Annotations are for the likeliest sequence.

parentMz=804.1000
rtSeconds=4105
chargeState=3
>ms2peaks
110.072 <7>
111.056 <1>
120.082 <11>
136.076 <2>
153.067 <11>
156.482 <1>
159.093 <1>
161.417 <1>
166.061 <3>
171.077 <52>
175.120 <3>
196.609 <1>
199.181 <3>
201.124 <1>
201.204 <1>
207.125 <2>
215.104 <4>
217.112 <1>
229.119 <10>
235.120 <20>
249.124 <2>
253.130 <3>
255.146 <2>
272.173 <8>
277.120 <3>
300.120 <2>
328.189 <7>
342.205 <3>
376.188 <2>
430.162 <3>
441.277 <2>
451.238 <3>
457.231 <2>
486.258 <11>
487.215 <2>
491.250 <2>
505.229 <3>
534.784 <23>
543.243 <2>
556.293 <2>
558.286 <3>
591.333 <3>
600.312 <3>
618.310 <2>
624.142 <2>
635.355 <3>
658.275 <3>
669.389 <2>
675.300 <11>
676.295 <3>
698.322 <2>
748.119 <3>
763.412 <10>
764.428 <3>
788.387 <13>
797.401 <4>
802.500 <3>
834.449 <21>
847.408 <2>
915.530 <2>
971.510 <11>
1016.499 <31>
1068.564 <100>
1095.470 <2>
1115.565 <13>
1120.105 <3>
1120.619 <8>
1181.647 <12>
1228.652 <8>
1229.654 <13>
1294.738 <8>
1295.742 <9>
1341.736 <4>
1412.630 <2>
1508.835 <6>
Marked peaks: 175.12 y1, 272.17 y2, 635.36 y5, 763.41 y6, 834.45 y7, 971.51 y8, 486.26 y8++, 1068.56 y9, 534.78 y9++, 1181.65 y10, 591.33 y10++, 1294.74 y11, 1508.84 y13, 1120.11 y19++, 676.30 b5, 255.15 y2-NH3, 430.16 b3-H2O, 543.24 b4-H2O, 658.28 b5-H2O, 201.12 int(LD-CO), 207.13 int(PH-CO), 215.10 int(DV), 229.12 int(LD), 235.12 int(PH), 249.12 int(EF-CO), 277.12 int(EF), 328.19 int(LDV), 342.21 int(LDL), 376.19 int(FLD), 457.23 int(DLLD), 505.23 int(EFLD), 110.07 imm(H), 120.08 imm(F), 136.08 imm(Y), 1295.74 y11 iso1
Candidates:
1. (ac)-EEFLDLLDVLLPHAQTYVPR, 0.99
Monoisotopic mass: 2409.2580 Da; Error: +8.4 ppm; Explained intensity: 58%; Taxon: Homo sapiens; Observed mass: 2409.278 Da; Order not fixed by the main ion series: E2-D5, D8-V9, T16-V18

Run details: The origin of the sample is Homo sapiens. Proteins were subjected to digestion with trypsin. Ion dissociation was performed by HCD.